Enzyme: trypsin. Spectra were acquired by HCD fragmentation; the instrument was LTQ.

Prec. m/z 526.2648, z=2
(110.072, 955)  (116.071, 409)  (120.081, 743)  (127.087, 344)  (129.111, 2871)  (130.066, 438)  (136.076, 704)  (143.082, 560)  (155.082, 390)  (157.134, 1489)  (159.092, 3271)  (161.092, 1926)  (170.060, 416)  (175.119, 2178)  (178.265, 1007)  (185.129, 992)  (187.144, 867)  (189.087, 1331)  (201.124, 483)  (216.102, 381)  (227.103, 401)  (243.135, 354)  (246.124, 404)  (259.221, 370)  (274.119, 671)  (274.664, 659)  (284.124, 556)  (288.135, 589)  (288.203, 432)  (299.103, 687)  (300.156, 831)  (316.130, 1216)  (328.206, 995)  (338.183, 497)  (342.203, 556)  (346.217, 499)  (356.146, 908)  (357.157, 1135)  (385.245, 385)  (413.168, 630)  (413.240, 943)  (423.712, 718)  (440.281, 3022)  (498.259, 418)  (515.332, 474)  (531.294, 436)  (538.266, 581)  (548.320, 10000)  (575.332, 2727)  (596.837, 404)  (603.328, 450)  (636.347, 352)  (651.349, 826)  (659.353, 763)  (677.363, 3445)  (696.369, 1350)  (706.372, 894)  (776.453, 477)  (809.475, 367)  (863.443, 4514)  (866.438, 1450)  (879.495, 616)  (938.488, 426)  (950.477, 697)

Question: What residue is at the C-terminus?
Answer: R = arginine.

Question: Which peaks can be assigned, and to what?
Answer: 175.119 = y1 +R | 338.183 = y2 +Y | 548.320 = y4 +PL | 274.664 = y4++ | 677.363 = y5 +E | 863.443 = y6 +W | 950.477 = y7 +S | 189.087 = b2 +TS | 531.294 = y4-NH3 | 659.353 = y5-H2O | 423.712 = y6-NH3++ | 357.157 = b3-H2O | 161.092 = a2 | 227.103 = EP internal | 246.124 = SW-CO internal | 274.119 = SW internal | 288.135 = WE-CO internal | 316.130 = WE internal | 136.076 = immonium Y | 159.092 = immonium W

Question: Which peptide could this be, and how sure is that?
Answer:
#1 TSWEPLYR (99%)